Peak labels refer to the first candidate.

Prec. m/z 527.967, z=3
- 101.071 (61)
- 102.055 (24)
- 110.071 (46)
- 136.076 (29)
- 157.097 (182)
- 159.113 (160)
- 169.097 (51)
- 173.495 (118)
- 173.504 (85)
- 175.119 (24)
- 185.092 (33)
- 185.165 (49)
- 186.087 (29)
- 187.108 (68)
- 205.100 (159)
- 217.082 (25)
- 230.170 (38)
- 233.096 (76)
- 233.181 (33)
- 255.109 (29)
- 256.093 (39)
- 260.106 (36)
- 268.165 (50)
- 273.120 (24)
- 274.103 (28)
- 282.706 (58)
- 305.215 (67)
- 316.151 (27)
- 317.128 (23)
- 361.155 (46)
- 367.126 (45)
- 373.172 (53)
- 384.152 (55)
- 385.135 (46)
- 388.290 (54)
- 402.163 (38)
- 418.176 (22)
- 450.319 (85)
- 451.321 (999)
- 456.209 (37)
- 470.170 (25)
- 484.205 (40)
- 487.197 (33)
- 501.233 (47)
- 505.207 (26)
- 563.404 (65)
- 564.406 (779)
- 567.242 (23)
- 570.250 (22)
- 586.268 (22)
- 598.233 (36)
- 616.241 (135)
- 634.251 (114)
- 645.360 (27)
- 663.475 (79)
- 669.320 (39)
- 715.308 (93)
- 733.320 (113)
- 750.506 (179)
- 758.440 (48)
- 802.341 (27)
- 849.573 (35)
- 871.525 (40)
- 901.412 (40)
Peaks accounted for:
451.321	y1 +K[+304.2071]
564.406	y2 +L
282.706	y2^2+
663.475	y3 +V
750.506	y4 +S
849.573	y5 +V
233.096	b2 +TM
361.155	b3 +Q
418.176	b4 +G
505.207	b5 +S
634.251	b6 +E
733.320	b7 +V
487.197	b5-H2O
616.241	b6-H2O
715.308	b7-H2O
901.412	b9-H2O
205.100	a2
159.113	internal VS-CO
169.097	internal VS-H2O
186.087	internal QG
187.108	internal VS
217.082	internal SE
255.109	internal QGS-H2O
256.093	internal GSE-H2O
260.106	internal MQ
273.120	internal QGS
274.103	internal GSE
316.151	internal SEV
317.128	internal MQG
373.172	internal GSEV
402.163	internal QGSE
101.071	immonium Q
102.055	immonium E
305.215	cleaved tag
Leading candidate: TMQGSEVVSVLK[+304.2071] - almost certain
Formula: C62[13C]7H121N15[15N]2O22S; Intensity explained: 72%; Cleavages seen: 10 of 11; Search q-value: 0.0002; From protein: Programmed cell death 6-interacting protein (Pdcd6ip, Q9WU78); Residues: 542-553; Species: Mus musculus; Neutral mass: 1580.879 Da; Order not shown by the fragments: T1-M2

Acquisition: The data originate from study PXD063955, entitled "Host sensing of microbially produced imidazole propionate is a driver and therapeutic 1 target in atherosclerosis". Species sampled: Mus musculus. Enzyme: trypsin. For these measurements the instrument was Orbitrap Fusion and fragmentation was done by HCD.